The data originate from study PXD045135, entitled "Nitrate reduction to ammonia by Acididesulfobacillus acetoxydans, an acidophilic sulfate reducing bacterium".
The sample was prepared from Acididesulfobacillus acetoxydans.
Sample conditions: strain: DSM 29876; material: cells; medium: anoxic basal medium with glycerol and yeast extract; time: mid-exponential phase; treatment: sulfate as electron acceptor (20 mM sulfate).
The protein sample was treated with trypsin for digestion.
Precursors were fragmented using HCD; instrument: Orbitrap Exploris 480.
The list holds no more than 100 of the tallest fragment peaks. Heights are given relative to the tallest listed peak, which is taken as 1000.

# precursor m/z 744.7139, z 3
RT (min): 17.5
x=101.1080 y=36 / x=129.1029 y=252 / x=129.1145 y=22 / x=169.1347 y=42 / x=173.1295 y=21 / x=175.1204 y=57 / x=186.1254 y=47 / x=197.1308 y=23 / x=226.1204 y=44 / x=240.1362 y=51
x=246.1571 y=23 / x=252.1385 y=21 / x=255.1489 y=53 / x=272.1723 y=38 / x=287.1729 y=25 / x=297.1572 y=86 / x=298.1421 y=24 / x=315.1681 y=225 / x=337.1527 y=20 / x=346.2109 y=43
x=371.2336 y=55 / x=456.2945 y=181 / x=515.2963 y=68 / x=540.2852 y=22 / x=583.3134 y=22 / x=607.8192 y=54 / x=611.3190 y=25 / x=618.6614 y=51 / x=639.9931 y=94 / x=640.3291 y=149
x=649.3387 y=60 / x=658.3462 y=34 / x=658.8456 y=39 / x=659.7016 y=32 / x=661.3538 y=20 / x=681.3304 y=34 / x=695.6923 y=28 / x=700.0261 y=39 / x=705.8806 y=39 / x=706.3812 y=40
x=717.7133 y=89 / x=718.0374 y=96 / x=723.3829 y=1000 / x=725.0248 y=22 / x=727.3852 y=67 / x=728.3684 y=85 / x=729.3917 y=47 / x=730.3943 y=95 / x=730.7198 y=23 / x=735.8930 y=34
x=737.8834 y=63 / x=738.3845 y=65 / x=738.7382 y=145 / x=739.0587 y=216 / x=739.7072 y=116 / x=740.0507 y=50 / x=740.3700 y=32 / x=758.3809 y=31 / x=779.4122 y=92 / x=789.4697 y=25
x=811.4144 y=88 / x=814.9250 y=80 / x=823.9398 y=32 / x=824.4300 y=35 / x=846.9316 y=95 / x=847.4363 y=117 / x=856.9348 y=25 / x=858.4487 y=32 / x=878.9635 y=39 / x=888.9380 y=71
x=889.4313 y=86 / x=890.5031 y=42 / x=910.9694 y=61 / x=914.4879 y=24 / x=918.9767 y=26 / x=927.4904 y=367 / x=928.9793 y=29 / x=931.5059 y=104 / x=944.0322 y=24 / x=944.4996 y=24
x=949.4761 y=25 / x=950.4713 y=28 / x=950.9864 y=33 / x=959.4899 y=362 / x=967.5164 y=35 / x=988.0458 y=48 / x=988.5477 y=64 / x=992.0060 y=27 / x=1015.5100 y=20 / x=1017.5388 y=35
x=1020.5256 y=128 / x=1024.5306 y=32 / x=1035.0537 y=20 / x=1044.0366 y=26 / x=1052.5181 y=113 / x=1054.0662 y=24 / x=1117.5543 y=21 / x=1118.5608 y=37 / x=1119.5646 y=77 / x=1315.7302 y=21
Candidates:
1. KGEPQAFLM[Oxidation]GNSATGRDLAPR	almost certain
Elemental formula: C94H154N30O31S
Monoisotopic mass: 2231.1117 Da
Error: +3.7 ppm
Backbone bonds with an ion: 12 of 20
Species: Acididesulfobacillus acetoxydans
Residues whose order the peaks leave open: G10-D17, L18-A19
Ion assignments:
723.3829,precursor-CH4SO^3+
927.4904,y18-CH4SO^2+
959.4899,y18^2+
315.1681,b3
456.2945,y4
640.3291,y18^3+ iso1
1020.5256,b20-H2O^2+
847.4363,y16^2+ iso1
1052.5181,y20^2+
846.9316,y16^2+
730.3943,a7
639.9931,y18^3+
779.4122,y15-CH4SO^2+
811.4144,y15^2+
297.1572,b3-H2O
888.9380,b17^2+
738.3845,y14^2+ iso1
737.8834,y14^2+
910.9694,y17^2+
649.3387,y13-CH4SO^2+
175.1204,y1
607.8192,y12^2+
255.1489,y2-NH3
186.1254,b2
706.3812,y14-CH4SO^2+ iso1
878.9635,y17-CH4SO^2+
705.8806,y14-CH4SO^2+
272.1723,y2
101.1080,a1
681.3304,y13^2+
950.9864,y18-NH3^2+
740.3700,b7-H2O
758.3809,b7
950.4713,y18-H2O^2+
287.1729,a3
611.3190,b6
298.1421,b3-NH3
129.1145,R immonium
540.2852,b5
1015.5100,y19-NH3^2+